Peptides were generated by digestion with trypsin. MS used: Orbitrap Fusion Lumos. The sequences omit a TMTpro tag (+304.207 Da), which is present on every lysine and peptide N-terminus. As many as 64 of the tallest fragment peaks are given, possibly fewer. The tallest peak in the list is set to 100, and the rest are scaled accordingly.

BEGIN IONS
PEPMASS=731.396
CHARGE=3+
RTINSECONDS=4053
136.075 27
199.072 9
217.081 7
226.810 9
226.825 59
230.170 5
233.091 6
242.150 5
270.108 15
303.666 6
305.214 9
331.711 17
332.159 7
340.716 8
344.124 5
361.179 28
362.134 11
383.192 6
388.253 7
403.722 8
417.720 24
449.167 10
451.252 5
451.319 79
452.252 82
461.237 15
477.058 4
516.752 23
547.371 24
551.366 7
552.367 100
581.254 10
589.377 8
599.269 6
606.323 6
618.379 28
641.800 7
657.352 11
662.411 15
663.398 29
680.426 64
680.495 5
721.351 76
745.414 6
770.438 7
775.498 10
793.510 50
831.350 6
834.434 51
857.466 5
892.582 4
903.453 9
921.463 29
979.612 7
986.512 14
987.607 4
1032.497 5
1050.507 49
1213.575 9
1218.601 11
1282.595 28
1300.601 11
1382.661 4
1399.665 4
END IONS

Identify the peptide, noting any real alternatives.
M(+15.99)PGDLSEYSVIQTK 99%

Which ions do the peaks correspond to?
{"y2": 552.367, "b1": 452.252, "y1": 451.319, "b4": 721.351, "y3": 680.426, "b5": 834.434, "y4": 793.510, "b7": 1050.507, "y3-17": 663.398, "b6": 921.463, "b9-18": 1282.595, "Y immonium": 136.075, "y3-18^2": 331.711, "y3-18": 662.411, "internal PGD": 270.108, "b7-64": 986.512, "b9": 1300.601, "b4-64": 657.352, "y4-18": 775.498, "b8": 1213.575, "b6-18": 903.453, "internal SE-18": 199.072, "intact tag": 305.214, "y3^2": 340.716, "internal SE": 217.081, "b5-64": 770.438, "y6": 979.612, "y4-18^2": 388.253, "internal PGDLSE": 599.269, "internal PGDL": 383.192, "b3": 606.323, "b7-18": 1032.497, "internal IQ": 242.150, "b6-64": 857.466, "y5": 892.582, "b10": 1399.665}